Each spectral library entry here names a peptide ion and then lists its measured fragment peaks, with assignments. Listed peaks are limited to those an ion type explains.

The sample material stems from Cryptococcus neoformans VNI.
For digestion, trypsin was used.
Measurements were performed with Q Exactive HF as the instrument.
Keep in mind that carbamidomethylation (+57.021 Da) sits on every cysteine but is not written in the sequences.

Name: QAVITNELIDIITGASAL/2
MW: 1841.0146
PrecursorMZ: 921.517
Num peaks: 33
72.0814 8 immonium V
86.0968 100 immonium L/I
101.0712 4 a1
131.0814 6 TG-28 internal
132.1019 6 y1
159.0760 32 TG internal
200.1027 14 b2
203.1388 11 y2
212.1030 4 TGA-18 internal
215.1386 5 IT internal
230.1133 10 TGA internal
271.1747 3 a3
272.1595 3 y3-18
282.1440 3 b3-17
287.1349 6 GASA internal
290.1707 17 y3
299.1701 24 b3
317.1449 12 TGAS internal
343.1975 9 y4-18
361.2085 3 y4
384.2592 4 a4
395.2281 7 b4-17
400.2174 5 y5-18
412.2544 17 b4
418.2286 10 y5
443.2480 3 DIIT internal
458.2222 4 ITNE internal
496.2760 3 b5-17
501.2648 11 y6-18
513.3032 6 b5
519.2764 33 y6
632.3608 16 y7
739.3625 5 b7-17
Conf.: 0.99